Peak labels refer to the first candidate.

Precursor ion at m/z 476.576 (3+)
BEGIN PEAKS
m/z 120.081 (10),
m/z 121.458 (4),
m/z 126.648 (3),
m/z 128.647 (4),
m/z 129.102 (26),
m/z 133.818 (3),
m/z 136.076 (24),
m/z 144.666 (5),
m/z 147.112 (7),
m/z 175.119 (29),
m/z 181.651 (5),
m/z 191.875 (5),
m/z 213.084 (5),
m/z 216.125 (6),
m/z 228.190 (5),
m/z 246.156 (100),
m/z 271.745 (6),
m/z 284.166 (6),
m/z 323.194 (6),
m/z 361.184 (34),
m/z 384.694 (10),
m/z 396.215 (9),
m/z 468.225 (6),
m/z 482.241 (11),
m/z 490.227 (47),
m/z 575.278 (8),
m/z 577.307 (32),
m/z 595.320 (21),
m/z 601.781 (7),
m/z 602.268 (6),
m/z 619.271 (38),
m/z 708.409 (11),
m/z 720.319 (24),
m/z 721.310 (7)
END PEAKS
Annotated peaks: y1 = 175.119; y2 = 246.156; y3 = 361.184; y4 = 490.227; y5 = 619.271; y6 = 720.319; b5 = 482.241; b6 = 595.320; b7 = 708.409; b6-H2O = 577.307; a2 = 129.102
Candidate: GVSHTILTEEN(deam)AR
Confidence in the match: 0.99
Modified residues: deamidation on N11 | Elemental formula: C59H98N18O23 | Theoretical neutral mass: 1426.7052 Da | Explained intensity: 71% | Stretches of unproven order: G1-T5

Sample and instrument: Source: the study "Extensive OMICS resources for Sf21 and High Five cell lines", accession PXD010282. Species listed for the study: Spodoptera frugiperda and Trichoplusia ni. Sample details: strain: High Five; material: cells; extract: tryptic peptides, high pH reversed-phase prefractionated; method: MaxQuant Andromeda peak list, HCD FTMS. Enzyme used for proteolysis: trypsin. Multiply charged fragments may be listed at their singly charged m/z, since the data were charge-deconvoluted.